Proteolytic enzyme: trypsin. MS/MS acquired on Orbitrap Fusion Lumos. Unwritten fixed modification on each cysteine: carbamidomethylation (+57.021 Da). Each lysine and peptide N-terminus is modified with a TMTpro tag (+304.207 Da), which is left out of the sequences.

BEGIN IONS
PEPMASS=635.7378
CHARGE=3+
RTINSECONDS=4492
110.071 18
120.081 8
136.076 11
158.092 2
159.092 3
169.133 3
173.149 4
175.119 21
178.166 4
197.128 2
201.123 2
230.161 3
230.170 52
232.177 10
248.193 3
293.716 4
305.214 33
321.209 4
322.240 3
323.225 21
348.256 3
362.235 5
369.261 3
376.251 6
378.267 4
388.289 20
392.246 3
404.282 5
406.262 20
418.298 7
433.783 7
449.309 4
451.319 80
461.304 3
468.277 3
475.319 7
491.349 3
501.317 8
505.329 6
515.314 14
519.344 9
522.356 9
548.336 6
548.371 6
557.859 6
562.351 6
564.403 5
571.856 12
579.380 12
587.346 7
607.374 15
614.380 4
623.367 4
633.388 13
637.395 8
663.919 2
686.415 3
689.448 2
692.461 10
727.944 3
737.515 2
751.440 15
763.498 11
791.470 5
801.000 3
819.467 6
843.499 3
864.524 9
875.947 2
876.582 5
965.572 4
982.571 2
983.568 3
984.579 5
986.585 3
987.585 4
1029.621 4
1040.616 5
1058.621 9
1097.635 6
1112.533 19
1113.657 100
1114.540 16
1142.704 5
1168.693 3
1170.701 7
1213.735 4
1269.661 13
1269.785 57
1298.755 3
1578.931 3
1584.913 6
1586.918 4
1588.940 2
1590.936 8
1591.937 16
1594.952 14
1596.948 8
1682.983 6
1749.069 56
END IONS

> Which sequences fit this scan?
KEYLALQK
Match confidence: secure
Other contenders: nothing close

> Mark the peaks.
136.076: immonium Y, 305.214: intact tag, 369.261: b1++, 433.783: b2++, 451.319: y1+, 515.314: b3++, 562.351: y2-NH3+, 571.856: b4++, 579.380: y2+, 607.374: b5++, 663.919: b6++, 692.461: y3+, 727.944: b7++, 737.515: b1+, 763.498: y4+, 876.582: y5+, 1029.621: b3+, 1142.704: b4+, 1168.693: y7+, 1213.735: b5+

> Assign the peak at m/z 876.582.
Peak m/z 876.582 -> y5+: the last 5 residues (LALQK), charge 1+.

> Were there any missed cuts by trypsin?
Yes: after K1 (1 in all).

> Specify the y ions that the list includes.
y1, y2, y3, y4, y5 and y7.